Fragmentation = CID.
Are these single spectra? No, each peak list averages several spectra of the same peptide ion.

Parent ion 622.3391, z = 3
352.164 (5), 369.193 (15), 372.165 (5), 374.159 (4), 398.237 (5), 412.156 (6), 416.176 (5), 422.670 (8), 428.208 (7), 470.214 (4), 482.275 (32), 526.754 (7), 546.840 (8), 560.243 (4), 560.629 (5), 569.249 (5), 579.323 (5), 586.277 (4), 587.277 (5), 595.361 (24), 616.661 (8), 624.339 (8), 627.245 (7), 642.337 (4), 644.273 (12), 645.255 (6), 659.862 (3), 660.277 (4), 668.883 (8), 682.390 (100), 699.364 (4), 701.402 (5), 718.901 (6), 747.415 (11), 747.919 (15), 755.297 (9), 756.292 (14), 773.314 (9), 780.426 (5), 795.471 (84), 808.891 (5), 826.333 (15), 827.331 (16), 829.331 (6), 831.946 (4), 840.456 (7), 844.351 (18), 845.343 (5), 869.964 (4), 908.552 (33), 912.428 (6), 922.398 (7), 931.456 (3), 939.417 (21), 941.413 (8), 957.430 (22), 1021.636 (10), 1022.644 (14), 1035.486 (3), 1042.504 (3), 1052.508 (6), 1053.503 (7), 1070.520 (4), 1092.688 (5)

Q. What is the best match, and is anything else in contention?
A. QGWGTNEALIISILGHR (99%)

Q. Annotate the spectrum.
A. 352.164 y3-NH3; 369.193 y3; 372.165 b3; 398.237 y7(2+); 412.156 b4-NH3; 416.176 int TNEA; 428.208 int NEAL; 482.275 y4; 546.840 y10(2+); 595.361 y5; 616.661 precursor-NH3(3+); 627.245 b6-NH3; 644.273 b6; 659.862 y12-NH3(2+); 682.390 y6; 718.901 y13(2+); 747.415 y14(2+); 747.919 y14(2+) M+1; 755.297 b7-H2O; 756.292 b7-NH3; 773.314 b7; 795.471 y7; 826.333 b8-H2O; 827.331 b8-NH3; 831.946 y15-NH3(2+); 840.456 y15(2+); 844.351 b8; 845.343 b8 M+1; 908.552 y8; 939.417 b9-H2O; 957.430 b9; 1021.636 y9; 1042.504 a10; 1052.508 b10-H2O; 1053.503 b10-NH3; 1070.520 b10; 1092.688 y10

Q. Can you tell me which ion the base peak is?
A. m/z 682.390 is assigned as y6, that is, the last 6 residues (SILGHR), charge 1+.

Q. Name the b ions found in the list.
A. b3, b6, b7, b8, b9 and b10.

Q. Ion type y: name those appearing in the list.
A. y3, y4, y5, y6, y7, y8, y9, y10, y13, y14 and y15.

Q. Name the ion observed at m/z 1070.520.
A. m/z 1070.520, ion b10, the first 10 residues (QGWGTNEALI), charge 1+.